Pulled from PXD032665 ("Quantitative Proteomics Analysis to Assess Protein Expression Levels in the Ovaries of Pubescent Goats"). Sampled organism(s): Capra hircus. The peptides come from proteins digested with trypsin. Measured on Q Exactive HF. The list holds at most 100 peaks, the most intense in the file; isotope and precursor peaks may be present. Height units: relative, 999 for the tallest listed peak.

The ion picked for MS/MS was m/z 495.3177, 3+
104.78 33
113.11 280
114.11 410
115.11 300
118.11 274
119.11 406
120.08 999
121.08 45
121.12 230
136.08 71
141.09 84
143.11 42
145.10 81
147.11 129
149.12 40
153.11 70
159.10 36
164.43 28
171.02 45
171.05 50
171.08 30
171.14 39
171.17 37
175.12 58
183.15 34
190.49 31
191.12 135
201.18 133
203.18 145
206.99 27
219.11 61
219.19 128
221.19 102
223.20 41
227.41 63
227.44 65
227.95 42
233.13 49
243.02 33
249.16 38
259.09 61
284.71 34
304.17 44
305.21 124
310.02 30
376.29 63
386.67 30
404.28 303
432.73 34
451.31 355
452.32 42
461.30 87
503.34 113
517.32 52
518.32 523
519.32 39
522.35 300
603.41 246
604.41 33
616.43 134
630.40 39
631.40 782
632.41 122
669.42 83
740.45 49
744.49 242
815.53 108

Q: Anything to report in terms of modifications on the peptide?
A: Yes, record an iTRAQ 8-plex tag on the N-terminus and an iTRAQ 8-plex tag on K9.

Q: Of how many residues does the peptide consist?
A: 9 residues long.

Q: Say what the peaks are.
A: 451.31 y1, 522.35 y2, 669.42 y3, 740.45 y4, 404.28 b1, 461.30 b2, 518.32 b3, 631.40 b4, 744.49 b5, 815.53 b6, 376.29 a1, 603.41 a4, 305.21 whole tag, 113.11 tag reporter, 114.11 tag reporter, 115.11 tag reporter, 118.11 tag reporter, 119.11 tag reporter, 121.12 tag reporter, 452.32 y1 isotope, 519.32 b3 isotope, 604.41 a4 isotope, 632.41 b4 isotope

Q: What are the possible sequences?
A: [+304.2054]-VGGLLAFAK[+304.2054] - 0.99

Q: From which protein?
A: DNA polymerase (POLD1, A0A452F6S3), residues 1007 to 1015; it is shared, with other genes numbering 2.

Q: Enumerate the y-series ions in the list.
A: y1, y2, y3 and y4.

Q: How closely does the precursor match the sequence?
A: theoretical_mz=495.3201; error=-4.8 ppm.

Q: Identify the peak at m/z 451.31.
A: The ion observed at m/z 451.31 is y1. It represents the last residue (K), charge 1+.